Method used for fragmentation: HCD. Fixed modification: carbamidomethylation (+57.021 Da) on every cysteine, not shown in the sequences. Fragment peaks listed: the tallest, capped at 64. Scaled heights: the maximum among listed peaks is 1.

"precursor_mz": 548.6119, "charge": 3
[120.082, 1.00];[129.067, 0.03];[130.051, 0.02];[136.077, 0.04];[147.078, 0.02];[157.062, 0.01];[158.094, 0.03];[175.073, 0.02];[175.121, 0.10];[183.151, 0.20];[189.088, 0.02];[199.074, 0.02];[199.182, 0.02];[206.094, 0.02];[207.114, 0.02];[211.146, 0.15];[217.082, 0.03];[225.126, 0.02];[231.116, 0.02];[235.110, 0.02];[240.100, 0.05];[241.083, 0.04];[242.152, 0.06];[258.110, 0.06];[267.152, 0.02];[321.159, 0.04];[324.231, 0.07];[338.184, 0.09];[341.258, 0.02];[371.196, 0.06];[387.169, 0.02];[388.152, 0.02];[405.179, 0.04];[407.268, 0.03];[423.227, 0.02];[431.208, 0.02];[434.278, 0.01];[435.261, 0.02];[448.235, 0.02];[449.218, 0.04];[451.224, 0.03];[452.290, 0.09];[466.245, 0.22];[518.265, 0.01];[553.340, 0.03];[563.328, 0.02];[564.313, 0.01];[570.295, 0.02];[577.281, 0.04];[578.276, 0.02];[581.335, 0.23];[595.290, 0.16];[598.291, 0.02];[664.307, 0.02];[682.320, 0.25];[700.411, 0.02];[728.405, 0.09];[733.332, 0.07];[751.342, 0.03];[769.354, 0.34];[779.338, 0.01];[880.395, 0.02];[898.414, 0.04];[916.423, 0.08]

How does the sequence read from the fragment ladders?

The precursor ion (m/z 548.6119, charge 3+) has a neutral mass of 1642.814 Da.

y-ion ladder, read starting at the C-terminus, from H2O plus a proton (19.018):
y1 175.121: +156.103 = R
y2 338.184: +163.063 = Y
y3 466.245: +128.061 = Q
y4 595.290: +129.045 = E
y5 682.320: +87.030 = S
y6 769.354: +87.034 = S
y7 916.423: +147.069 = F
End of the y ladder to MH+: 727.40 = a gap (residues unknown)

b series, reading in from the N-terminus, initial value a proton (1.007):
b2 211.146: +210.139 = tentatively L/I + P, order unknown
b3 324.231: +113.085 = L/I
b4 452.290: +128.059 = Q
b5 581.335: +129.045 = E
b6 728.405: +147.070 = F

Sequence with mass gaps: [210.139]LQEFFSSEQYR. Any L could be I.

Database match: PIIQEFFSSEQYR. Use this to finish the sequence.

- PI: calculated 210.137, observed 210.139
Peptide mass: 1642.799 Da (calculated).

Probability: 99%
Peaks accounted for: 120.082 immonium F, 136.077 immonium Y, 147.078 SS-CO internal, 157.062 SS-H2O internal, 158.094 y1-NH3, 175.073 SS internal, 175.121 y1, 183.151 a2, 189.088 SE-CO internal, 199.074 SE-H2O internal, 207.114 FS-CO internal, 211.146 b2, 217.082 SE internal, 235.110 FS internal, 240.100 QE-H2O internal, 242.152 IQ internal, 258.110 QE internal, 321.159 y2-NH3, 324.231 b3, 338.184 y2, 371.196 IQE internal, 387.169 QEF-H2O internal, 405.179 QEF internal, 434.278 b4-H2O, 435.261 b4-NH3, 448.235 y3-H2O, 449.218 y3-NH3, 452.290 b4, 466.245 y3, 518.265 IQEF internal, 553.340 a5, 563.328 b5-H2O, 564.313 b5-NH3, 577.281 y4-H2O, 581.335 b5, 595.290 y4, 664.307 y5-H2O, 682.320 y5, 700.411 a6, 728.405 b6, 751.342 y6-H2O, 769.354 y6, 898.414 y7-H2O, 916.423 y7